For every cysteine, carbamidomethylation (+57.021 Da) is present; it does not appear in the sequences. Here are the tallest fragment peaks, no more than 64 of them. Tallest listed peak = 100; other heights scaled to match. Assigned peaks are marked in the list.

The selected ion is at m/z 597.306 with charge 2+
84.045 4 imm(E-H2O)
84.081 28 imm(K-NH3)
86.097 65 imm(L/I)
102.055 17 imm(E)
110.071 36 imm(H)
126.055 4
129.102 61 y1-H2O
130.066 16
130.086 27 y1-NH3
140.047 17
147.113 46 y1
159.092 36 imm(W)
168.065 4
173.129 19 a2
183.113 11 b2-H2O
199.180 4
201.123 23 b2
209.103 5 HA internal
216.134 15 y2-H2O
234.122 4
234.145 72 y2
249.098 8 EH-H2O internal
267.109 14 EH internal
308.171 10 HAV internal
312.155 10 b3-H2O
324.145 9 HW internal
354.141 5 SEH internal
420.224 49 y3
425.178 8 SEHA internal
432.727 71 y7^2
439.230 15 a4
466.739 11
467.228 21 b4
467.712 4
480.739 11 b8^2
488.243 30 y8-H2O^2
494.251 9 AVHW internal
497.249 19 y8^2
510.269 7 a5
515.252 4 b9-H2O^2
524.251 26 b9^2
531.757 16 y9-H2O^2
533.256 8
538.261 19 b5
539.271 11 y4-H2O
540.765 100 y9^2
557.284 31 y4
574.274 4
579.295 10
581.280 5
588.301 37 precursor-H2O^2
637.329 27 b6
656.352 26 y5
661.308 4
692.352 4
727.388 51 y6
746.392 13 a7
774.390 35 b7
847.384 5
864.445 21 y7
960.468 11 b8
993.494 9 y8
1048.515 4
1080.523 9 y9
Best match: ISEHAVHWSK (confidence 0.99)
PTMs: none; Molecular formula: C54H80N16O15; Calculated monoisotopic mass: 1192.5989 Da; Intensity explained: 92%; Cleavages seen: 9 of 9; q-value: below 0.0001; Order not shown by the fragments: none

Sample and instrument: Sample source (organism): Nematostella vectensis. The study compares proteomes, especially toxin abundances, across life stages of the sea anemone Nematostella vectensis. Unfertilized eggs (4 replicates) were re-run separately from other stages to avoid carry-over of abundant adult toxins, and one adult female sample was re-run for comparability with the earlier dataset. Enzymatic digestion was performed using trypsin. Measured on Q Exactive (HCD).